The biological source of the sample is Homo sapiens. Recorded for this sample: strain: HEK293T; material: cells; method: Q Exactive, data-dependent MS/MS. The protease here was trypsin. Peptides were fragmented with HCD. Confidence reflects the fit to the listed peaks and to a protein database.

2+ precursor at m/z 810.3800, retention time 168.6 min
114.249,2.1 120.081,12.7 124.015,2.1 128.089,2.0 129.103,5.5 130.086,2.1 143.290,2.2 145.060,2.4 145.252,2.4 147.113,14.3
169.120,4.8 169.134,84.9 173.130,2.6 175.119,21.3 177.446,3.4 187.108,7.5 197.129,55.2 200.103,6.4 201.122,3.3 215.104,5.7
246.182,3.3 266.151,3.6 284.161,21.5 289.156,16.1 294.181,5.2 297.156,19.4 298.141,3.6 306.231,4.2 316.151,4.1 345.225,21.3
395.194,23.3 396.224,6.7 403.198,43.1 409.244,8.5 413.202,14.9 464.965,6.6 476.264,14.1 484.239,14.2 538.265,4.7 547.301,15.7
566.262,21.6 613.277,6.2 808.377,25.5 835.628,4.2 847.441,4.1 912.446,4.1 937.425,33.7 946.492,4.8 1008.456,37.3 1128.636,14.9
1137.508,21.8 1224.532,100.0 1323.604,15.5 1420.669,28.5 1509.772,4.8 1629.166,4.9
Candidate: [Carbamyl]-GVPVSEAEC[Carbamidomethyl]TAMGLR (confidence 0.99)
Elemental formula: C65H110N20O24S2; Calculated mass: 1618.7443 Da; Precursor error: +0.7 ppm; Backbone bonds with an ion: 11 of 14; Precursor neutral mass: 1618.745 Da; Order not shown by the fragments: G1-V2, C9-T10, G13-L14
Labelled peaks: y(11) at 1224.532, internal VP-28 at 169.134, internal VP at 197.129, y(9) at 1008.456, y(8) at 937.425, y(13) at 1420.669, y(7) at 808.377, y(10) at 1137.508, internal PVS at 284.161, y(1) at 175.119, y(3) at 345.225, b(3) at 297.156, y(5) at 547.301, y(12) at 1323.604, internal PVSE at 413.202, internal PVSEA at 484.239, y(4) at 476.264, internal VS at 187.108, b(4) at 396.224, b(2) at 200.103, internal VSE at 316.151, internal VSE-18 at 298.141, internal PVS-18 at 266.151